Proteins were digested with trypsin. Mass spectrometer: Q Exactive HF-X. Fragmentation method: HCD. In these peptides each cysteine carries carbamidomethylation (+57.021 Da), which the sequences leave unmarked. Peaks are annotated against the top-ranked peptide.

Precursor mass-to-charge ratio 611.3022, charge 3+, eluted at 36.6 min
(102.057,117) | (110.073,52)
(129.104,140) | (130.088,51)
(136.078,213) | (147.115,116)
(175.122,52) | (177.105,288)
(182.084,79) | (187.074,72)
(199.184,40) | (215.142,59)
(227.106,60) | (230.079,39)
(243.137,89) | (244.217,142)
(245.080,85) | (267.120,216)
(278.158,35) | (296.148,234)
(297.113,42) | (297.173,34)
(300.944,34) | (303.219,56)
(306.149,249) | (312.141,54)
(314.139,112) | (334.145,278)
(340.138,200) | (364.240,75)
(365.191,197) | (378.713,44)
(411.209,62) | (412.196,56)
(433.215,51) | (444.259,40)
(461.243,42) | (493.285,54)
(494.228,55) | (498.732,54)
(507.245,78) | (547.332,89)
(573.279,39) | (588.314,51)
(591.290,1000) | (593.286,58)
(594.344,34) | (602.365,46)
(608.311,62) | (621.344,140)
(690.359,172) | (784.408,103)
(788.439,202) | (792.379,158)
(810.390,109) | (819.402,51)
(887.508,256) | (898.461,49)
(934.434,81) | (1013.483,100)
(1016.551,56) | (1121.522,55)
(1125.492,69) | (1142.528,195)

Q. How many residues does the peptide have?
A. It contains 15 residues.

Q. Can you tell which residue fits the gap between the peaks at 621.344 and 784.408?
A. The two peaks differ by 163.064; this matches tyrosine (Y), residue mass 163.063.

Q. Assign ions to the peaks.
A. y(1) +K at 147.12, y(2) +M at 278.16, y(3) +S at 365.19, y(5) +PE at 591.29, y(5)²⁺ at 296.15, y(6) +V at 690.36, y(7) +E at 819.40, y(8) +D at 934.43, b(3) +IIH at 364.24, b(4) +E at 493.29, b(5) +Q at 621.34, b(6) +Y at 784.41, b(7) +N at 898.46, b(8) +D at 1013.48, b(8)²⁺ at 507.25, b(9) +E at 1142.53, y(1)-H2O at 129.10, y(1)-NH3 at 130.09, y(5)-H2O at 573.28, b(8)-NH3²⁺ at 498.73, b(9)-NH3 at 1125.49, a(2) at 199.18, int(PE) at 227.11, int(ND) at 230.08, int(DE) at 245.08, int(PES) at 314.14, Imm-E at 102.06, Imm-H at 110.07, Imm-Y at 136.08

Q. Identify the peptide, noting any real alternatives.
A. IIHEQYNDEVPESMK - very likely, 90%

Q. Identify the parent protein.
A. Endonuclease III (nth, A0A2X0QIR4, Brochothrix thermosphacta), residues 96 to 110.

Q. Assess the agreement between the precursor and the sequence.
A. +21.2 ppm, based on a calculated m/z of 611.2892.

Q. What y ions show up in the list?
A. y1, y2, y3, y5, y6, y7 and y8.

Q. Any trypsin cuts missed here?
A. Count: 0.